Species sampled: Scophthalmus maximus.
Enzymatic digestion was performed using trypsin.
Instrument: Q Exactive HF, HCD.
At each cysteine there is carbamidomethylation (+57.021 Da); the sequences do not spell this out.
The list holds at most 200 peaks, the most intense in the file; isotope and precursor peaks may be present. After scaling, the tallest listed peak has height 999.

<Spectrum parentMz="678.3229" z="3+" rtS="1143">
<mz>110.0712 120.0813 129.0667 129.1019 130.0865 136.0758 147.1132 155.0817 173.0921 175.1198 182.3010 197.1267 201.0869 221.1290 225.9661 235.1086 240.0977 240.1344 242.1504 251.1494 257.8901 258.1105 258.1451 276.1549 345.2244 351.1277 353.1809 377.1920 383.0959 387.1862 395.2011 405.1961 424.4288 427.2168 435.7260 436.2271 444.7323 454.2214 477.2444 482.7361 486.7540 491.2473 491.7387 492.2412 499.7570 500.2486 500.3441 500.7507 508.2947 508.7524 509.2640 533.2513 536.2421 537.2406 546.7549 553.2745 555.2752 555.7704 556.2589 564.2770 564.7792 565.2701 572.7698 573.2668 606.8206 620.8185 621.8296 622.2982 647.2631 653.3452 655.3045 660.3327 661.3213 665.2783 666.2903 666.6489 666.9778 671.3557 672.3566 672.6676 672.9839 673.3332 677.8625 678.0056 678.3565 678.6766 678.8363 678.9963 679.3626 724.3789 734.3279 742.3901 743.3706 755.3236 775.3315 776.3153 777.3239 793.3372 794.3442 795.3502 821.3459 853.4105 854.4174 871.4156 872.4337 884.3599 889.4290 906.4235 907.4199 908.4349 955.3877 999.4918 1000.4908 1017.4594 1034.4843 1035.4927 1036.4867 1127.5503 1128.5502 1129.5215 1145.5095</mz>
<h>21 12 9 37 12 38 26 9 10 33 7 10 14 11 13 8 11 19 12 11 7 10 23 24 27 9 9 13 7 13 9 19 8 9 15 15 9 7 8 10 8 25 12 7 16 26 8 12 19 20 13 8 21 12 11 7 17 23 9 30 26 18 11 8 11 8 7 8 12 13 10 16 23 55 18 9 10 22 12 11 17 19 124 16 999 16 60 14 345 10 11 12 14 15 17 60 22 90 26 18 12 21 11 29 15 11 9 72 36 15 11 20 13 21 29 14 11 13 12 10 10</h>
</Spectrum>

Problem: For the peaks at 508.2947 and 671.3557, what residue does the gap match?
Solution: gap=163.0610; residue=tyrosine (Y); residue mass=163.0633

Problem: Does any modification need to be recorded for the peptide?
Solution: Nope.

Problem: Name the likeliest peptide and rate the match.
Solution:
#1 EKHLYAEQQLQEMEEK: 0.90

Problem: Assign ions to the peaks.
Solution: immonium H (110.0712), y1-H2O+ (129.1019), y1-NH3+ (130.0865), immonium Y (136.0758), y1+ (147.1132), internal AE-CO (173.0921), internal AE (201.0869), internal YA (235.1086), internal EQ-H2O (240.0977), b2-H2O+ (240.1344), internal QL (242.1504), internal HL (251.1494), internal EQ (258.1105), b2+ (258.1451), y2+ (276.1549), b3-H2O+ (377.1920), y3-H2O+ (387.1862), b3+ (395.2011), y3+ (405.1961), b7-H2O++ (427.2168), b7++ (436.2271), b8-H2O++ (491.2473), b8-NH3++ (491.7387), b8-NH3++ isotope (492.2412), b8++ (500.2486), b8++ isotope (500.7507), b4+ (508.2947), y4+ (536.2421), y4+ isotope (537.2406), b9-H2O++ (555.2752), b9-NH3++ (555.7704), b9++ (564.2770), b9++ isotope (564.7792), y9-H2O++ (572.7698), y9-H2O++ isotope (573.2668), b10++ (620.8185), y5-H2O+ (647.2631), b5-H2O+ (653.3452), y5+ (665.2783), b5+ (671.3557), b5+ isotope (672.3566), b6-H2O+ (724.3789), b6+ (742.3901), y6-H2O+ (775.3315), y6-NH3+ (776.3153), y6-NH3+ isotope (777.3239), y6+ (793.3372), y6+ isotope (794.3442), y6+ 2nd isotope (795.3502), b7-H2O+ (853.4105), b7-H2O+ isotope (854.4174), y7+ (906.4235), y7+ isotope (907.4199), b8+ (999.4918), b8+ isotope (1000.4908), y8-NH3+ (1017.4594), y8+ (1034.4843), y8+ isotope (1035.4927), b9+ (1127.5503), b9+ isotope (1128.5502), y9-NH3+ (1145.5095)

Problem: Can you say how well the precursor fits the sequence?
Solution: Referenced to the computed m/z of 678.3263, the error is -5.1 ppm.